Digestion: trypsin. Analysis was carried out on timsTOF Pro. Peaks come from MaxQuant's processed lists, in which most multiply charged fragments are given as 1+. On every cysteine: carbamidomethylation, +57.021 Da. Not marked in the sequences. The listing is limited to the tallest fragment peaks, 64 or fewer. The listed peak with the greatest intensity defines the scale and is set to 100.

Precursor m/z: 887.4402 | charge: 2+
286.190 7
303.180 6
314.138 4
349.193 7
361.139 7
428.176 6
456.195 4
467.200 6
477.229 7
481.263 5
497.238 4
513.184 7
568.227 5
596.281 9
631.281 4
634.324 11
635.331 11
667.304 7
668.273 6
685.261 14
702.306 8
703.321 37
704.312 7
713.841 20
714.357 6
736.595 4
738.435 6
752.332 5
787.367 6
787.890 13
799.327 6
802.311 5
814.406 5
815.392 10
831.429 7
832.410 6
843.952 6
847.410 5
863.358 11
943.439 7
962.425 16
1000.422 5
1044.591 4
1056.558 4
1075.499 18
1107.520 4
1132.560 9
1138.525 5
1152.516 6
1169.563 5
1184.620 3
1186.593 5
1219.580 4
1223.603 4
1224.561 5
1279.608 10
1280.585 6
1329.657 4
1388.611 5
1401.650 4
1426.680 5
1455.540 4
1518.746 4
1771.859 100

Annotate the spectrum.
| m/z | ion |
|---|---|
| 477.229 | y4 |
| 703.321 | y6 +PE |
| 831.429 | y7 +K |
| 1279.608 | y11 |
| 1426.680 | y12 +F |
| 713.841 | y12++ |
| 787.367 | y13++ +F |
| 667.304 | b6 |
| 943.439 | b8 +YL |

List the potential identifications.
SLFFGDYLKPESDQK (confidence 0.99)

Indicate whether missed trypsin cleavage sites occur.
Missed sites: 0.

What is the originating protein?
Dynein axonemal heavy chain 3 (Dnah3, Q8BW94), residues 2327 to 2341.

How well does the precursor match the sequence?
Calculated m/z: 887.4383; error: +2.1 ppm.